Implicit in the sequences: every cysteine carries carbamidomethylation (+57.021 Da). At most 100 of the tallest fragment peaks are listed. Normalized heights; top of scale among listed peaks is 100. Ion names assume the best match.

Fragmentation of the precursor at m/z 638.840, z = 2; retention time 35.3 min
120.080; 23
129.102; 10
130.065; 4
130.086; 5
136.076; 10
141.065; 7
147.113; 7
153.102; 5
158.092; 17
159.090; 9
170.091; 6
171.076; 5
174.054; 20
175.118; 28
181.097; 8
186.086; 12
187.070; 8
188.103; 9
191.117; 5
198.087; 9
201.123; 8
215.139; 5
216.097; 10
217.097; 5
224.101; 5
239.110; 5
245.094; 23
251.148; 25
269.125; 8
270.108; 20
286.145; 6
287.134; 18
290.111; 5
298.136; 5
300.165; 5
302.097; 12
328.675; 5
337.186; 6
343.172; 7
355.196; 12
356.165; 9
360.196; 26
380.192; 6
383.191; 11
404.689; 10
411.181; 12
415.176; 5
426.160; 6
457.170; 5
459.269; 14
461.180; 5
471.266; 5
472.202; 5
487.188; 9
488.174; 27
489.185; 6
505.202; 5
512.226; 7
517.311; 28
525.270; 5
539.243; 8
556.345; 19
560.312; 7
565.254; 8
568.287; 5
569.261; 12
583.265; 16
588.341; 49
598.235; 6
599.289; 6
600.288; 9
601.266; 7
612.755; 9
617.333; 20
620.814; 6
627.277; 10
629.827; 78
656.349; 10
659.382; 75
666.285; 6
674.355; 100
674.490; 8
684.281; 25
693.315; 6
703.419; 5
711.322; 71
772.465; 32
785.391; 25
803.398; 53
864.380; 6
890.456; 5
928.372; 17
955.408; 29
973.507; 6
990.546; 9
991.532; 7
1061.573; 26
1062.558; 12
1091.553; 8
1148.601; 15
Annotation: y1+ = 175.118, y5+ = 517.311, y6+ = 588.341, y7+ = 659.382, y8+ = 772.465, y10+ = 1061.573, y11+ = 1148.601, b2+ = 216.097, b3+ = 287.134, b4+ = 505.202, y1-NH3+ = 158.092, y9-NH3+ = 973.507, b2-H2O+ = 198.087, b3-H2O+ = 269.125, b3-NH3+ = 270.108, b4-H2O+ = 487.188, b4-NH3+ = 488.174, b5-NH3+ = 601.266, a2+ = 188.103, prec-H2O++ = 629.827, immonium W = 159.090
Interpretation: QSAW[Dioxidation]LAAGSVVR
Posterior probability: 90%
Mods: dioxidation on W4
Calculated monoisotopic mass: 1275.6571 Da
Intensity explained: 34%
Bond coverage: 8 of 11
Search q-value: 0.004
Precursor neutral mass: 1275.665 Da

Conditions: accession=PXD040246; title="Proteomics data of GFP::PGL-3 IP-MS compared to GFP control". The biological material was derived from Caenorhabditis elegans. Protease: trypsin. Mass spectrometer Orbitrap Exploris 480, fragmentation HCD.